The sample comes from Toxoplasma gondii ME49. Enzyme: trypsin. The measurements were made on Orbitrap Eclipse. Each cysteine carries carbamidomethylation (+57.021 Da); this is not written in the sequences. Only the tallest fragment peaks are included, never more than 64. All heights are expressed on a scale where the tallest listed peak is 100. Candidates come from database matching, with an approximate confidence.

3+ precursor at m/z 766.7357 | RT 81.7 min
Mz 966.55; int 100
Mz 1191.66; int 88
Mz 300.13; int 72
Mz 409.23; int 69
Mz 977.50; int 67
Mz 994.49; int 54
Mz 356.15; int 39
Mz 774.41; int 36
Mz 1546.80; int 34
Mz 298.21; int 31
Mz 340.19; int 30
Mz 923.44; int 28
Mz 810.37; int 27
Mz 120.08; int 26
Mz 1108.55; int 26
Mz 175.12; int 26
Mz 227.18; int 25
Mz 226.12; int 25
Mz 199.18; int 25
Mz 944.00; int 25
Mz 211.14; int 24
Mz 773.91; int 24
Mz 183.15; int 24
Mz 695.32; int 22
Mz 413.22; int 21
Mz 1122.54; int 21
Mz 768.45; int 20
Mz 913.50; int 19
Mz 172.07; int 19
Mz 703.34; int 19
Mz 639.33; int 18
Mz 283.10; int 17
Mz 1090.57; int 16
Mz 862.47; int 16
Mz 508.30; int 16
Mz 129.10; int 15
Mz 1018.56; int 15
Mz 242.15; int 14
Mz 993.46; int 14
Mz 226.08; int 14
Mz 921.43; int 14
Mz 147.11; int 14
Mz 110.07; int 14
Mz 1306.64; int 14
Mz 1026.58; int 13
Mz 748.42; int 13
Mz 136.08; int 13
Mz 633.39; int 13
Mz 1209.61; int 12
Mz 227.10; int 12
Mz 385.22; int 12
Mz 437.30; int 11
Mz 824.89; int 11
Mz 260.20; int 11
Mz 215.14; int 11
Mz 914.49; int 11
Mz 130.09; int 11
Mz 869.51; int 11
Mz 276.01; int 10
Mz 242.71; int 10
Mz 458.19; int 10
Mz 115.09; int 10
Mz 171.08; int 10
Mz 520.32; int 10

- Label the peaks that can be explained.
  {"966.55": "y8", "1191.66": "y10", "300.13": "b3", "409.23": "y3", "356.15": "EPE internal", "774.41": "y13(2+) isotope", "1546.80": "y13", "340.19": "PLE internal", "120.08": "F immonium", "175.12": "y1", "773.91": "y13(2+)", "695.32": "PLEPEE internal", "413.22": "b4", "768.45": "y6", "172.07": "b2", "283.10": "b3-NH3", "508.30": "y4", "110.07": "H immonium", "869.51": "y7"}

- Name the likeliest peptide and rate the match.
  GNQLPLEPEEPQPTFLVPHR
Match confidence: 99%

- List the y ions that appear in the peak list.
  y1, y3, y4, y6, y7, y8, y10 and y13.